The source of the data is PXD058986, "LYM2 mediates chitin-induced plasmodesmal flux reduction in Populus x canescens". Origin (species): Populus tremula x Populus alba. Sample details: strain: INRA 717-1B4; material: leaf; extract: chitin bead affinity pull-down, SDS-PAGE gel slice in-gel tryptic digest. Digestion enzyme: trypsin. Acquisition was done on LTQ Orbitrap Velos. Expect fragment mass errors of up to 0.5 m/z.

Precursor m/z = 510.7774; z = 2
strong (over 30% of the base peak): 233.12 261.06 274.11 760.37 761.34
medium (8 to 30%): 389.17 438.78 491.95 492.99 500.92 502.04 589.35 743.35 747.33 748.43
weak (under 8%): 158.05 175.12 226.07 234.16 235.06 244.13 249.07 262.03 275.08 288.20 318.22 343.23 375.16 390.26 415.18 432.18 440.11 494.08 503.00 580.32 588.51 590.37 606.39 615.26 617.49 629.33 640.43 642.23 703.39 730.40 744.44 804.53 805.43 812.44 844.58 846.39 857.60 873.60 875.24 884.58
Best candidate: FIGNSIDVR
Assignment confidence: 99%
Mods: none
Error: +0.2 ppm
Matched intensity: 72%
Backbone bonds with an ion: 6 of 8
Observed mass: 1019.540 Da
Fragment annotation: {"y1": 175.12, "a2": 233.12, "b2-NH3": 244.13, "b2": 261.06, "y2": 274.11, "b3": 318.22, "y3": 389.17, "y3 isotope": 390.26, "b4-NH3": 415.18, "b4": 432.18, "y5": 589.35, "y5 isotope": 590.37, "b6-NH3": 615.26, "y6": 703.39, "b7-NH3": 730.40, "y7-NH3": 743.35, "y7-NH3 isotope": 744.44, "b7": 747.33, "b7 isotope": 748.43, "y7": 760.37, "y7 isotope": 761.34, "b8": 846.39}